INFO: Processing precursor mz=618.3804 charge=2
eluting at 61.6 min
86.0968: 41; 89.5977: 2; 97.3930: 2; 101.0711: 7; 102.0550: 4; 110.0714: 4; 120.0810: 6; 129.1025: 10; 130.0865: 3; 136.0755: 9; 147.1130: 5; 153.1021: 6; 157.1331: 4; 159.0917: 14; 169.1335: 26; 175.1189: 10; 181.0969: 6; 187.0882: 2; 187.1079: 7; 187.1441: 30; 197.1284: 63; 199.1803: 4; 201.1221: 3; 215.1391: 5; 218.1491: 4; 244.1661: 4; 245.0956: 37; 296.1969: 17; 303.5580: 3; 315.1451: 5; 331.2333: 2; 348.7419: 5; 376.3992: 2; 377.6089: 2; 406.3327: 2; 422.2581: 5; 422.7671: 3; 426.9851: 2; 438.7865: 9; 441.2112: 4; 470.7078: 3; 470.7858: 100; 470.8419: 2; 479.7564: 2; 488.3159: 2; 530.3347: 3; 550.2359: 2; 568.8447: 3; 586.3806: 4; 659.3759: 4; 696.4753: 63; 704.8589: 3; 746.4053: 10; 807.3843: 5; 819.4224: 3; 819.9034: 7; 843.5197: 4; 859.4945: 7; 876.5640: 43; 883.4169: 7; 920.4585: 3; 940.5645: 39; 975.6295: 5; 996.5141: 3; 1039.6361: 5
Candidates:
* VPVPM[+15.9949]PVIVLR: very strong, 99%
Elemental formula: C58H102N14O13S; Theoretical neutral mass: 1234.7472 Da; Precursor error: -0.7 ppm; Precursor neutral mass: 1234.746 Da; Stretches of unproven order: P6-L10
Fragment annotation: 175.1189 -> y1 | 696.4753 -> y6 | 348.7419 -> y6++ | 843.5197 -> y7 | 422.2581 -> y7++ | 940.5645 -> y8 | 470.7858 -> y8++ | 1039.6361 -> y9 | 568.8447 -> y10++ | 197.1284 -> b2 | 296.1969 -> b3 | 876.5640 -> y8-CH4SO | 438.7865 -> y8-CH4SO++ | 975.6295 -> y9-CH4SO | 169.1335 -> a2 | 586.3806 -> precursor-CH4SO++ | 245.0956 -> internal PM[+15.9949] | 86.0968 -> L/I immonium
Probably mixed in: YKEEYAVLISEAQAIK (3+), giving 147.1130 -> y1 | 331.2333 -> y3 | 659.3759 -> y6 | 746.4053 -> y7 | 883.4169 -> b7

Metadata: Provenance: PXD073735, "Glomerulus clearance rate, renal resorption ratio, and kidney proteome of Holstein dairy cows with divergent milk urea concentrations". The sample analysed here came from Bos taurus. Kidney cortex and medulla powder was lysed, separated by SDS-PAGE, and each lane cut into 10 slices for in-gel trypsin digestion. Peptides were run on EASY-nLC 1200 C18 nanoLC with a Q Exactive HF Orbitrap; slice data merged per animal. Conditions of this sample: strain: German Holstein; material: kidney cortex and medulla; medium: total mixed ration, 15% crude protein. Cleaved with trypsin. MS instrument: Q Exactive HF.